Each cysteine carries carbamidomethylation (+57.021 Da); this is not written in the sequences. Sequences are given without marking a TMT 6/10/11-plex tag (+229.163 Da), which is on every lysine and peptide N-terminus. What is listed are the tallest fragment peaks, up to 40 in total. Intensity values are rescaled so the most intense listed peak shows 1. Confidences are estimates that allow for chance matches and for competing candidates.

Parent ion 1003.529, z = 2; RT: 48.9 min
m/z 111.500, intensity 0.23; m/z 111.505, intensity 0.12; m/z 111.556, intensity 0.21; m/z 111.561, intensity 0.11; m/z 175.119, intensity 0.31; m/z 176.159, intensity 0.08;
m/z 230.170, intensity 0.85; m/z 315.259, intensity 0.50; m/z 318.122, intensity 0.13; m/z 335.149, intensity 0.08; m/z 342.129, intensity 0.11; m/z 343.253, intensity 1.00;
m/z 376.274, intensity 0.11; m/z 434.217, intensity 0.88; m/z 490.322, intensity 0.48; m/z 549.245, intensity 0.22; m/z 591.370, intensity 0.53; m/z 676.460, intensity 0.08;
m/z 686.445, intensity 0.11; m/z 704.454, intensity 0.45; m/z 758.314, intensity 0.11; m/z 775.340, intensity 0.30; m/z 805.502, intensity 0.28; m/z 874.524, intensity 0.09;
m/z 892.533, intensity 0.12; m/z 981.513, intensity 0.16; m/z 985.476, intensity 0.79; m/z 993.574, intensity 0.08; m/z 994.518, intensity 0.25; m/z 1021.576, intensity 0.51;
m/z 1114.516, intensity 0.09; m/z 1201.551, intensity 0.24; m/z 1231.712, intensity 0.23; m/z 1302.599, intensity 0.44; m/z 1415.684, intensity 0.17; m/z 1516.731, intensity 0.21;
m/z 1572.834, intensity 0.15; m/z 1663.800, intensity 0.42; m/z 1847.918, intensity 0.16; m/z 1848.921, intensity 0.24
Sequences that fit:
1. IFTITSEPLPEDVCR, probability 99%
Modifications: only the fixed ones | Elemental formula: C86[13C]4H145N20[15N]O28S | Calculated monoisotopic mass: 2005.0393 Da | Explained intensity: 88% | Order not fixed by the main ion series: P8-L9, P10-E11
Fragment matches:
m/z 111.500, intensity 0.23, id ?; m/z 111.505, intensity 0.12, id ?; m/z 111.556, intensity 0.21, id ?; m/z 111.561, intensity 0.11, id ?; m/z 175.119, intensity 0.31, id y1; m/z 176.159, intensity 0.08, id ?;
m/z 230.170, intensity 0.85, id whole tag; m/z 315.259, intensity 0.50, id a1; m/z 318.122, intensity 0.13, id y2-NH3; m/z 335.149, intensity 0.08, id y2; m/z 342.129, intensity 0.11, id int(PED); m/z 343.253, intensity 1.00, id b1;
m/z 376.274, intensity 0.11, id ?; m/z 434.217, intensity 0.88, id y3; m/z 490.322, intensity 0.48, id b2; m/z 549.245, intensity 0.22, id y4; m/z 591.370, intensity 0.53, id b3; m/z 676.460, intensity 0.08, id a4;
m/z 686.445, intensity 0.11, id b4-H2O; m/z 704.454, intensity 0.45, id b4; m/z 758.314, intensity 0.11, id y6-NH3; m/z 775.340, intensity 0.30, id y6; m/z 805.502, intensity 0.28, id b5; m/z 874.524, intensity 0.09, id b6-H2O;
m/z 892.533, intensity 0.12, id b6; m/z 981.513, intensity 0.16, id ?; m/z 985.476, intensity 0.79, id y8; m/z 993.574, intensity 0.08, id a7; m/z 994.518, intensity 0.25, id precursor-H2O++; m/z 1021.576, intensity 0.51, id b7;
m/z 1114.516, intensity 0.09, id y9; m/z 1201.551, intensity 0.24, id y10; m/z 1231.712, intensity 0.23, id b9; m/z 1302.599, intensity 0.44, id y11; m/z 1415.684, intensity 0.17, id y12; m/z 1516.731, intensity 0.21, id y13;
m/z 1572.834, intensity 0.15, id b12; m/z 1663.800, intensity 0.42, id y14; m/z 1847.918, intensity 0.16, id ?; m/z 1848.921, intensity 0.24, id ?

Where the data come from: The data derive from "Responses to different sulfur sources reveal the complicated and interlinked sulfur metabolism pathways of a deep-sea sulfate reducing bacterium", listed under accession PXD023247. The sample is from Oceanidesulfovibrio marinus. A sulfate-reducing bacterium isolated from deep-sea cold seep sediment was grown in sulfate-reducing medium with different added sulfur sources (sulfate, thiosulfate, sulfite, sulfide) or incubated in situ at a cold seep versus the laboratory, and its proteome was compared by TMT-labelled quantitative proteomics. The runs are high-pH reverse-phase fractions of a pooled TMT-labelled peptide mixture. Protein cleavage by trypsin. The peptide ions were fragmented by HCD; the mass spectrometer was Q Exactive Plus.